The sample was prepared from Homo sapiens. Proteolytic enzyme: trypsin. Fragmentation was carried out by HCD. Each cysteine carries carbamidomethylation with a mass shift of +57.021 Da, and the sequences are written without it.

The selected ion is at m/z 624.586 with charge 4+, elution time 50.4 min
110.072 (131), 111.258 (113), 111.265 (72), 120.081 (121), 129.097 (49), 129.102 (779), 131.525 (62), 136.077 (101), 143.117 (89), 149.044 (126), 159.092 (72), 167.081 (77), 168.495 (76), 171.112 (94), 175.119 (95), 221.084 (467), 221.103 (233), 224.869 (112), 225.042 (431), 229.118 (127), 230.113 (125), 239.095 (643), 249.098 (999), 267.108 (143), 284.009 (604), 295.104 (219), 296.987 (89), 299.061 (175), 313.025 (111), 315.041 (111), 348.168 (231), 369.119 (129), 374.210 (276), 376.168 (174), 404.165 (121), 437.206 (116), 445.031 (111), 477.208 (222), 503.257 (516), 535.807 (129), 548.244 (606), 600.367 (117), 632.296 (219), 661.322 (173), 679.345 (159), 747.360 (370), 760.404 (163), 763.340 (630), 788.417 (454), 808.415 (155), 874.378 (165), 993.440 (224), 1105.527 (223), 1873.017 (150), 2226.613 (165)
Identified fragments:
m/z 110.072: H immonium
m/z 143.117: IG-CO internal
m/z 171.112: IG internal
m/z 175.119: y1
m/z 229.118: VE internal
m/z 230.113: TQ internal
m/z 249.098: b2-H2O
m/z 267.108: b2
m/z 348.168: b3-H2O
m/z 374.210: y3
m/z 477.208: b4-H2O
m/z 503.257: y4
m/z 548.244: b5-H2O
m/z 632.296: y5
m/z 661.322: b6-H2O
m/z 679.345: b6
m/z 763.340: y6
m/z 788.417: y14²⁺
m/z 874.378: y7-NH3
m/z 1105.527: y9
Likeliest peptide: EHVEAIKIGLTKALTQMEEAQR, probability 90%
Modified residues: none; Molecular formula: C107H183N31O35S; Calculated monoisotopic mass: 2494.3214 Da; Matched intensity: 45%; Source protein: Outer kinetochore KNL1 complex subunit ZWINT (ZWINT, O95229); Precursor neutral mass: 2494.315 Da